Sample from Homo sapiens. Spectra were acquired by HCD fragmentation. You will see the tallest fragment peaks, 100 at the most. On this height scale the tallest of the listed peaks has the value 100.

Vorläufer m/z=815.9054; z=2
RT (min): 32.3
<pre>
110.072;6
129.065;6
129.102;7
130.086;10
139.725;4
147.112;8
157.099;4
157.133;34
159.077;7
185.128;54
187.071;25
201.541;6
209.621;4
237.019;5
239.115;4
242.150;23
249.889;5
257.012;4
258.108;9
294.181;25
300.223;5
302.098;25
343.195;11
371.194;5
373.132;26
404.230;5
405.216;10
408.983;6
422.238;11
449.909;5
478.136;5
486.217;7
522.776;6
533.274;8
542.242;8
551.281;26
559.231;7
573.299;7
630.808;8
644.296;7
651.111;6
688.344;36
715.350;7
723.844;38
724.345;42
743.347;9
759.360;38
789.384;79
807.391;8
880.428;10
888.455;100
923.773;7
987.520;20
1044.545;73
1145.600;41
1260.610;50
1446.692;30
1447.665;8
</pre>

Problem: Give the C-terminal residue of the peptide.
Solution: Residue: lysine (K).

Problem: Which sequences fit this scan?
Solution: LAGEDTGVVTHEQFK, 99%

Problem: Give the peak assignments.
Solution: y1 +K = 147.112, y2 +F = 294.181, y3 +Q = 422.238, y4 +E = 551.281, y5 +H = 688.344, y6 +T = 789.384, y7 +V = 888.455, y8 +V = 987.520, y9 +G = 1044.545, y9²⁺ = 522.776, y10 +T = 1145.600, y10²⁺ = 573.299, y11 +D = 1260.610, y11²⁺ = 630.808, y13 +GE = 1446.692, y13²⁺ = 723.844, y14²⁺ +A = 759.360, b2 +LA = 185.128, b3 +G = 242.150, b4 +E = 371.194, b5 +D = 486.217, b7 +TG = 644.296, b8 +V = 743.347, y1-H2O = 129.102, y1-NH3 = 130.086, y3-H2O = 404.230, y3-NH3 = 405.216, y4-H2O = 533.274, a2 = 157.133, a4 = 343.195, precursor-NH3²⁺ = 807.391, int(AG) = 129.065, int(GV) = 157.099, int(TG) = 159.077, int(GE) = 187.071, int(TH) = 239.115, int(EQ) = 258.108, int(GED) = 302.098, int(AGED) = 373.132, H immonium = 110.072, y13²⁺ 13C = 724.345

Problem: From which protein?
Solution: Serine/threonine-protein kinase PAK 6 (PAK6, Q9NQU5), residues 377 to 391.

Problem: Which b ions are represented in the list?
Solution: b2, b3, b4, b5, b7 and b8.

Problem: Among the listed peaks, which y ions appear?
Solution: y1, y2, y3, y4, y5, y6, y7, y8, y9, y10, y11, y13 and y14.